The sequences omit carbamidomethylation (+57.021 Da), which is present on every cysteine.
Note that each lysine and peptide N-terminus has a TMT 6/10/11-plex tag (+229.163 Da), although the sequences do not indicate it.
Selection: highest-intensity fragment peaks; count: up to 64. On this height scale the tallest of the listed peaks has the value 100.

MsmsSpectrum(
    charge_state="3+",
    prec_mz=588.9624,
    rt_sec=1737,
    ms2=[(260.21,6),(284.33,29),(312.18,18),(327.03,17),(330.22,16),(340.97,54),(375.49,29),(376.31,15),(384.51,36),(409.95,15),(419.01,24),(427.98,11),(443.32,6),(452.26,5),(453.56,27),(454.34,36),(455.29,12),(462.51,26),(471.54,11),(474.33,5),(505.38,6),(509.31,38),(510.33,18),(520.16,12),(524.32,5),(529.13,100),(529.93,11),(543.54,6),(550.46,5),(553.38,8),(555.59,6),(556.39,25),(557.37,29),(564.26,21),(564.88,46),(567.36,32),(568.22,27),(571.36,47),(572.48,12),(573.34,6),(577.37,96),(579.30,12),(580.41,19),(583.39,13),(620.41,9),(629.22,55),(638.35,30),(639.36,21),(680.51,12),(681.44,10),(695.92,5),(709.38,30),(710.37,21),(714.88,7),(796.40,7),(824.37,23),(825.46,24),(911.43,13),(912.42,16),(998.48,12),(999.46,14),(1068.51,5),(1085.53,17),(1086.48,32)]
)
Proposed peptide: SHLLSSSDAEGNYR, near certain
Molecular formula: C71[13C]4H118N21[15N]O27
Calculated mass: 1763.8641 Da
Mass error: +0.7 ppm
Intensity explained: 46%
Protein match: Nucleosome-remodeling factor subunit BPTF (BPTF, Q12830)
Organism: Homo sapiens
Precursor neutral mass: 1763.865 Da
Order not fixed by the main ion series: S1-H2, N12-R14
What each peak is:
  529.13 b8^2
  629.22 b10^2
  340.97 b4^2
  509.31 y4
  454.34 b2
  384.51 b5^2
  567.36 b3
  709.38 y6
  638.35 y5
  284.33 b3^2
  462.51 b7-H2O^2
  824.37 y7
  564.26 b9^2
  510.33 y4 M+1
  1085.53 y10
  911.43 y8
  998.48 y9
  680.51 b4
  455.29 b2 M+1
  471.54 b7^2
  427.98 b6^2
  543.54 y10^2
  452.26 y3
  1068.51 y10-NH3

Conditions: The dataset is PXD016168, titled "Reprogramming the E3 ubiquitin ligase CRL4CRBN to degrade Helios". The analysed material came from Homo sapiens. The protease used was trypsin. Precursors were fragmented using CID; instrument: Orbitrap Fusion Lumos. Fragments were measured at unit resolution, so match them within 0.5 m/z.